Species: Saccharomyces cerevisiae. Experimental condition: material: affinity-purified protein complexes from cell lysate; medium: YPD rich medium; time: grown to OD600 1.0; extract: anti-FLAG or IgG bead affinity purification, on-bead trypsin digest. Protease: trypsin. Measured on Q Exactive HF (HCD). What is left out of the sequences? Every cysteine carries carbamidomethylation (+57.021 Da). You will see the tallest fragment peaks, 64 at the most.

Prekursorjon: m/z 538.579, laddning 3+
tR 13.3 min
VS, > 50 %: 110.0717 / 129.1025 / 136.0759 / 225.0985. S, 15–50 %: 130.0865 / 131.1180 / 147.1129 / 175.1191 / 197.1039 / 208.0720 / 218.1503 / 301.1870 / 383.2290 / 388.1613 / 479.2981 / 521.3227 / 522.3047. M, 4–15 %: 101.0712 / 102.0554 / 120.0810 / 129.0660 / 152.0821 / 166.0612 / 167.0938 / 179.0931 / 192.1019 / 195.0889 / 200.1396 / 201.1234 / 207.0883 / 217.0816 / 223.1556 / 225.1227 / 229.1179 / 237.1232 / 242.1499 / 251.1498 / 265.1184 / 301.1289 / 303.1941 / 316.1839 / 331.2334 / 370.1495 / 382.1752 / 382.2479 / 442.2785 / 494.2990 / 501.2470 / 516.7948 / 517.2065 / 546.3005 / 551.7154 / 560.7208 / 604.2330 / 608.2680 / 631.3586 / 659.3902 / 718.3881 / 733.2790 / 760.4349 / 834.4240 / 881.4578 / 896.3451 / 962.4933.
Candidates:
- SHYTDEYSHYLAK 0.99
PTMs: none | Calculated mass: 1612.7158 Da | Intensity explained: 60% | Bonds covered: 10 of 12 | Organism: Saccharomyces cerevisiae | Neutral mass: 1612.715 Da | Termini: one end was not made by the enzyme
Ions assigned:
102.06 → E immonium
110.07 → H immonium
129.10 → y1-H2O+
130.09 → y1-NH3+
136.08 → Y immonium
147.11 → y1+
197.10 → a2+
200.14 → y2-H2O+
201.12 → y2-NH3+
207.09 → b2-H2O+
217.08 → internal TD
218.15 → y2+
225.10 → b2+
237.12 → internal YT-CO
265.12 → internal YT
301.13 → internal HY
316.18 → y5++
331.23 → y3+
370.15 → b3-H2O+
388.16 → b3+
494.30 → y4+
501.25 → internal SHYL
517.21 → internal HYTD
551.72 → b9-H2O++
560.72 → b9++
604.23 → b5+
631.36 → y5+
718.39 → y6+
733.28 → b6+
881.46 → y7+
896.35 → b7+